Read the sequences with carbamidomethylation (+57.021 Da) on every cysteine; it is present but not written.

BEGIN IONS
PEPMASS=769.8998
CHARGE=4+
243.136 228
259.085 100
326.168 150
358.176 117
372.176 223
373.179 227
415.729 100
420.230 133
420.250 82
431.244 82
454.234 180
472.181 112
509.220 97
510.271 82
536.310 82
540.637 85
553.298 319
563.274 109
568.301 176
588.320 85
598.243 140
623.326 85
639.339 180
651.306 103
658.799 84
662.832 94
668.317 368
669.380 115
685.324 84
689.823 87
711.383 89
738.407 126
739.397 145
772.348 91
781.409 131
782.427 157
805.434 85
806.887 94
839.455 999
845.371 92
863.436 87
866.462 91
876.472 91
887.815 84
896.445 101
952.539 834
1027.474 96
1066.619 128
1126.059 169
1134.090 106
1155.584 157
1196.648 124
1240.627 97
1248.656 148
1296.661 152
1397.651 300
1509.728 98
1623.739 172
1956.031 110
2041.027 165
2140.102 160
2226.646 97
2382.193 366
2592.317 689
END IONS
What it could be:
1. IEEIPLDQVDIDKENEMLITVAHFHK, probability 90%
Elemental formula: C137H218N34O44S; Precursor mass error: +3.7 ppm; Share of listed intensity explained: 48%; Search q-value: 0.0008; Protein's organism: Mus musculus; Stretches of unproven order: I1-E2, P5-L6, Q8-E16, M17-L18, F24-K26
Peak labels: 431.244 -> y3, 568.301 -> y4, 639.339 -> y5, 738.407 -> y6, 839.455 -> y7, 420.230 -> y7++, 952.539 -> y8, 1196.648 -> y10, 1134.090 -> y19++, 2382.193 -> y20, 2592.317 -> y22, 1296.661 -> y22++, 243.136 -> b2, 372.176 -> b3, 711.383 -> y12-H2O++, 1248.656 -> b11-NH3, 454.234 -> int. PLDQ, 553.298 -> int. PLDQV

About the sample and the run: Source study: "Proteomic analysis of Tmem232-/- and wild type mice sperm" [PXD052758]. Organism(s): Mus musculus. Recorded for this sample: material: sperm from caudal epididymis; time: 8 weeks old; multiplexed genotypes: Tmem232 knockout and wild type. The digest was prepared with trypsin. These spectra were measured on timsTOF Pro. The peak lists were processed by MaxQuant, which moves fragments of known charge to their 1+ m/z.